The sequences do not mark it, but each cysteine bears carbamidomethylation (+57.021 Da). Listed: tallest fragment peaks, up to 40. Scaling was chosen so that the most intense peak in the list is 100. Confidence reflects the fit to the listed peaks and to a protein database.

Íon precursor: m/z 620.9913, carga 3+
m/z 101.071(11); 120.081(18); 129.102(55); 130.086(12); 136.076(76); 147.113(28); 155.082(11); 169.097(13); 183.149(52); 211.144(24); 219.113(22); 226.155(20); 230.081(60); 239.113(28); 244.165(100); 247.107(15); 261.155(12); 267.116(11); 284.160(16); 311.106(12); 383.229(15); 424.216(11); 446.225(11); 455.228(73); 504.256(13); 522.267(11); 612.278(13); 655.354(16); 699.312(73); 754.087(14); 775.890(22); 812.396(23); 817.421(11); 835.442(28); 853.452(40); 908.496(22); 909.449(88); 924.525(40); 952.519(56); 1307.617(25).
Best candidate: GAQERLPTVPLSGMYNK, near certain, 99%
Modifications: none | Elemental formula: C81H133N23O25S | Calculated monoisotopic mass: 1859.9564 Da | Share of listed intensity explained: 64% | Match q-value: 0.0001 | Source protein: Ubiquitin domain-containing protein UBFD1 (UBFD1, O14562) | Residues: 208-224 | Taxon: Homo sapiens | Precursor neutral mass: 1859.952 Da | Order not fixed by the main ion series: G1-L6, P7-T8, G13-M14
Matched peaks: 101.071 a2, 129.102 y1-H2O, 130.086 y1-NH3, 136.076 immonium Y, 147.113 y1, 183.149 internal LP-CO, 211.144 internal LP, 239.113 b3-H2O, 261.155 y2, 424.216 y3, 446.225 y8-H2O²⁺, 455.228 y8²⁺, 612.278 y5, 655.354 b6, 699.312 y6, 812.396 y7, 835.442 b8-H2O, 853.452 b8, 909.449 y8, 924.525 a9, 952.519 b9

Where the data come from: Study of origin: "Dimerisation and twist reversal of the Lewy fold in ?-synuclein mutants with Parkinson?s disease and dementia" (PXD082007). The sample analysed here came from Homo sapiens. For digestion, trypsin was used. Peptide fragmentation: HCD.